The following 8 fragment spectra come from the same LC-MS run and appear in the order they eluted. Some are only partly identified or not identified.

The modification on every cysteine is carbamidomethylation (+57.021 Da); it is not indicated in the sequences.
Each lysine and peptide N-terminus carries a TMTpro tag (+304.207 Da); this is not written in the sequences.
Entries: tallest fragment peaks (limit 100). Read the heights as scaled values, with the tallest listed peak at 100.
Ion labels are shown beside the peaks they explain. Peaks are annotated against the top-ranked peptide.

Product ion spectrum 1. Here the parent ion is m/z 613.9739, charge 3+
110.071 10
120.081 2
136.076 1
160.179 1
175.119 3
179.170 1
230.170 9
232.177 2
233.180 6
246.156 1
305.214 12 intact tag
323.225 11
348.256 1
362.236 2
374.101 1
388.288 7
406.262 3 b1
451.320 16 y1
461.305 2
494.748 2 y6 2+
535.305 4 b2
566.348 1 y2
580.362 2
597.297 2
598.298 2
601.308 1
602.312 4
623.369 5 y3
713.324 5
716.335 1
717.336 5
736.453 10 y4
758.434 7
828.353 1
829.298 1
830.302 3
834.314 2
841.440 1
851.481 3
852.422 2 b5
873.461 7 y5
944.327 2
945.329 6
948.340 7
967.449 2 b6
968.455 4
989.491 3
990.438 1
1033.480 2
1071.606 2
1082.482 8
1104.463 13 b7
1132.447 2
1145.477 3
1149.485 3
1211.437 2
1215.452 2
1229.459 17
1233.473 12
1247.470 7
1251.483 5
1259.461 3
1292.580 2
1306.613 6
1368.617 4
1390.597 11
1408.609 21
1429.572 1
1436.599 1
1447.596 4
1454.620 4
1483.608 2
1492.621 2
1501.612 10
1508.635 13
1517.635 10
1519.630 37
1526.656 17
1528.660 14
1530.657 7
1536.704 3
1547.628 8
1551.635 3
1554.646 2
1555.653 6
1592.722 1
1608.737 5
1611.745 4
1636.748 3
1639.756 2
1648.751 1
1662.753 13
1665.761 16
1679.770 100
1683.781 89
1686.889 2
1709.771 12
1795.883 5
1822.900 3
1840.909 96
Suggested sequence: TETSEDDLGDK with a sodium ion in place of a proton (+21.982 Da); the site is not settled - 0.40; else another sequence or form - 0.60

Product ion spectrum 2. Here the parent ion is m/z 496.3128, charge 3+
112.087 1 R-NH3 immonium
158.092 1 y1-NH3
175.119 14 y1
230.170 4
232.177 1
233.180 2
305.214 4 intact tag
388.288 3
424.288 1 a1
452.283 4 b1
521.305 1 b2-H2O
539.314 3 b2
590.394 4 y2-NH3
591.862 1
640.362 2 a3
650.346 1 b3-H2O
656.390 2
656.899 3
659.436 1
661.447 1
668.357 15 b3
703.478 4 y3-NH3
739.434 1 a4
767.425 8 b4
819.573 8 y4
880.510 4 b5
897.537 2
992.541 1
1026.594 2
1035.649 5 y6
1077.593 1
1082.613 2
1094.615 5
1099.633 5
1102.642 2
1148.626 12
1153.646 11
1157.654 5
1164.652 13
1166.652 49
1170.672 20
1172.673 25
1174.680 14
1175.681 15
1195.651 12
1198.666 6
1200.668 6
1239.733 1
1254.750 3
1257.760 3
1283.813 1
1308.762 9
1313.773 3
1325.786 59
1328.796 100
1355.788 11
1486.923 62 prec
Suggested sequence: FSEVLKR - 0.90
Modified residues: only the fixed ones; Order taken from the database: none

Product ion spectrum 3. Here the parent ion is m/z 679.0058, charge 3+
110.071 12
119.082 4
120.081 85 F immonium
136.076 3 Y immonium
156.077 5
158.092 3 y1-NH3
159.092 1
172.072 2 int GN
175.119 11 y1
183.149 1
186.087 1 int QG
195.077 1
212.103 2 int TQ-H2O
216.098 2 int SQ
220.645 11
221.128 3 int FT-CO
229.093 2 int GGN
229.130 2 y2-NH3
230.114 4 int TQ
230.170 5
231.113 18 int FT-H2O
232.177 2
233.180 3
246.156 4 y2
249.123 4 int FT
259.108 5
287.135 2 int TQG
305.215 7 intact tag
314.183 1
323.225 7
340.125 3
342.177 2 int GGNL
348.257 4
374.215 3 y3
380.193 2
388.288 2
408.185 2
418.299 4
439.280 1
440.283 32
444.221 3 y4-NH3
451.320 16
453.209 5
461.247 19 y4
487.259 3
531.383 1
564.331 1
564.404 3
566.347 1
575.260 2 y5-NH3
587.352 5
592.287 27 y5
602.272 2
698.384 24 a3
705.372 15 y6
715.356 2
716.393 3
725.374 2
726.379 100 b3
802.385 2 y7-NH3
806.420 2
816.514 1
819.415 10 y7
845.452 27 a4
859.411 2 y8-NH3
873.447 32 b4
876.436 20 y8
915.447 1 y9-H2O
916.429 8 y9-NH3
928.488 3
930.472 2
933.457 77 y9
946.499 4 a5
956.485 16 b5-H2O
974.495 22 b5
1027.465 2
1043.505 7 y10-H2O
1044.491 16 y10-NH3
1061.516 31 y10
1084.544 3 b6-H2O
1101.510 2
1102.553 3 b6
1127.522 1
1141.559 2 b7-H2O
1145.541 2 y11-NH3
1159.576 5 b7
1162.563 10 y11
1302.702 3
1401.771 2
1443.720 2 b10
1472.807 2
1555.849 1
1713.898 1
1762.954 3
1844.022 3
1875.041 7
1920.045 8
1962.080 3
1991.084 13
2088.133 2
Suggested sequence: Q(-nh3)FYFTQGGNLMSQAR - 0.70; else another sequence or form - 0.30

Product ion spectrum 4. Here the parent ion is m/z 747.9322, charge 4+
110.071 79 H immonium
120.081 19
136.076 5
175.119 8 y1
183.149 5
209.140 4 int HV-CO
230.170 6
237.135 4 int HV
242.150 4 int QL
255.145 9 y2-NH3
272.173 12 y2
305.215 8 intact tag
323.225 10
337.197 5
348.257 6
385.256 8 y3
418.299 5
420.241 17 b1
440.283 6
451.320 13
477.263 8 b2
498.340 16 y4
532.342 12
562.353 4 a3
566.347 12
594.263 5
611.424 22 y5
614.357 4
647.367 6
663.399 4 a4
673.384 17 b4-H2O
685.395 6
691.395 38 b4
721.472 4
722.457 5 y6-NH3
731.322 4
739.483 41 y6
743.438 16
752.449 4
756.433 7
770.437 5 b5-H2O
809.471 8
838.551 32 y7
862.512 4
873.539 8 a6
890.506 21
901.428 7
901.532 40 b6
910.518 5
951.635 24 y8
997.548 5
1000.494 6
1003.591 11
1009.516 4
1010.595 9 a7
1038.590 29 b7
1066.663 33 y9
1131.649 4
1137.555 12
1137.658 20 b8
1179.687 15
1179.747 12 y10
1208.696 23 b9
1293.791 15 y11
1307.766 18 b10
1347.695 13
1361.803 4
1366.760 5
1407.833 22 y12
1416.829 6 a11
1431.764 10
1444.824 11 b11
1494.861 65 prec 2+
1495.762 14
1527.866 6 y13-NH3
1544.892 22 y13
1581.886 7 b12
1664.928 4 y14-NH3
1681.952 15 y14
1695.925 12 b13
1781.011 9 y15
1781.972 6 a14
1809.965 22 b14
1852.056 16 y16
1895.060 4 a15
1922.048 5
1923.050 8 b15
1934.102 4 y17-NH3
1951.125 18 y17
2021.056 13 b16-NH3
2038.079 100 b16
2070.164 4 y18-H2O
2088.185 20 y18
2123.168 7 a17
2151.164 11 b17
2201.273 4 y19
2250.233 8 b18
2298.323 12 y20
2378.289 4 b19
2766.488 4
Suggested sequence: N(deam)GLTPLHVAVHHNNLDIVQLLLPR - 0.99
Modified residues: deamidation on N1; Order taken from the database: L3-T4

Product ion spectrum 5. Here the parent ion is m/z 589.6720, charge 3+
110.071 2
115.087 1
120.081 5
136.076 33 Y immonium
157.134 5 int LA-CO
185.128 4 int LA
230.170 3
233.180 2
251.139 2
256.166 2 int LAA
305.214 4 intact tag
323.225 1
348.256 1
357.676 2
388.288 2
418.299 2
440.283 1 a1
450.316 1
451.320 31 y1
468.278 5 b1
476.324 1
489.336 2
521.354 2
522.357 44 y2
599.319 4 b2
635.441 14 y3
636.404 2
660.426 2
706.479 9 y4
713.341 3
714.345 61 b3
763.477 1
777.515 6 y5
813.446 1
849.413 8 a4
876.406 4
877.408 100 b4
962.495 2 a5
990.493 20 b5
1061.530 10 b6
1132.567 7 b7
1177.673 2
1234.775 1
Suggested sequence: YMDYLAALAK - 0.99
Modified residues: only the fixed ones; Peptide ends: one end was not made by the enzyme; Order taken from the database: none

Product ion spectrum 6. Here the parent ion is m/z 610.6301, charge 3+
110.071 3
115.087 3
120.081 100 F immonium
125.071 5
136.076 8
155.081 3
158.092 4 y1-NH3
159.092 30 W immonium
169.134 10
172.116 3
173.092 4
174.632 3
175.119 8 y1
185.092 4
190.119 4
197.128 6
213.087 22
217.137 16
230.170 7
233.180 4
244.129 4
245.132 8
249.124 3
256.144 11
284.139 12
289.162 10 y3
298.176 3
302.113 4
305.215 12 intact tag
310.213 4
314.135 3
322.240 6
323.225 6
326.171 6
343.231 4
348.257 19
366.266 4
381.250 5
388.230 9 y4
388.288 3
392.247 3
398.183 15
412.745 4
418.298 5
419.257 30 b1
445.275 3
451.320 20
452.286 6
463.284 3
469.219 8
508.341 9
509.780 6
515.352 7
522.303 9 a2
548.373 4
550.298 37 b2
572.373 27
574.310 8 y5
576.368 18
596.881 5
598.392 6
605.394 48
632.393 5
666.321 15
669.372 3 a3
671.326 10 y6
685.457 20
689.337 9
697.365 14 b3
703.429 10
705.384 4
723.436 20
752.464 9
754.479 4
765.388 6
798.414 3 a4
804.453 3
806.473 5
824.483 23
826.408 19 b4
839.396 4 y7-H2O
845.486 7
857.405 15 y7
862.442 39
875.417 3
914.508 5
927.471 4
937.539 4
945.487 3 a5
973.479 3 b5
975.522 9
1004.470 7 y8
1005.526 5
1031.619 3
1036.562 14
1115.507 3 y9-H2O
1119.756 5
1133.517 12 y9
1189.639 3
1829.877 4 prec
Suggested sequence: NMFEFWD(-h2o)WVGGR - 0.80; else another sequence or form - 0.20

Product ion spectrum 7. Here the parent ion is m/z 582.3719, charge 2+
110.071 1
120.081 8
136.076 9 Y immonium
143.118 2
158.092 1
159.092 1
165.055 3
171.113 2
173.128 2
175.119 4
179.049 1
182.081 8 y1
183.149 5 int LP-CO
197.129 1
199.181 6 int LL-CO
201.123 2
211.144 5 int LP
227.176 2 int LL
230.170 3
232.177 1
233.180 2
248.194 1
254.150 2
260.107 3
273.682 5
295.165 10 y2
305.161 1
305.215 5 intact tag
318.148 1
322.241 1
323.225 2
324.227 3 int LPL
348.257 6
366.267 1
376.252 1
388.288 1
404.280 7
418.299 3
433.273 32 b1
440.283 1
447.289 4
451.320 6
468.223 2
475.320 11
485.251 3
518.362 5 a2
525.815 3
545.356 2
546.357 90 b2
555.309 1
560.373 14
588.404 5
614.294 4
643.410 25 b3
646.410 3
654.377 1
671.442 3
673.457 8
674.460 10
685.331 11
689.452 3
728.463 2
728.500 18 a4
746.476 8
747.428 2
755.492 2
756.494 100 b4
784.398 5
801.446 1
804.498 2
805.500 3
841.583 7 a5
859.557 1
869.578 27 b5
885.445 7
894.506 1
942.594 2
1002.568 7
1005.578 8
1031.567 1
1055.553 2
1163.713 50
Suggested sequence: QLPLLLY - 0.50; else QLPILLY - 0.50
The sequence fits with Ile and with Leu.

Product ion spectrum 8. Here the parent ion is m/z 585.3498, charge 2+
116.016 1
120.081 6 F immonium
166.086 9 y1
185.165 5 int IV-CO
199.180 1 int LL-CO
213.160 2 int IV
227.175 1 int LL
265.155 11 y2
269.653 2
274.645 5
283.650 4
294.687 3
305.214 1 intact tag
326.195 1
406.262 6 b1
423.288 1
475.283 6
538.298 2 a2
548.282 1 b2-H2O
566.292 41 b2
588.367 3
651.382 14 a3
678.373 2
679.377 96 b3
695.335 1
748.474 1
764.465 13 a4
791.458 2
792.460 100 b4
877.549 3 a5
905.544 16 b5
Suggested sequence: TCLLIVF - 0.50; else TCLLLVF - 0.50
The sequence fits with Ile and with Leu.

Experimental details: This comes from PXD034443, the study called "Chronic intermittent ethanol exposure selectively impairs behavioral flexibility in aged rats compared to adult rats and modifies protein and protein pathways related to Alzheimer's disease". Taxon: Rattus norvegicus. The sample: material: hippocampus; time: aged (70 weeks old at start); tmt mix: ethanol gavage and water gavage rats; fraction: 5. The proteins underwent trypsin digestion. The instrument was Q Exactive HF.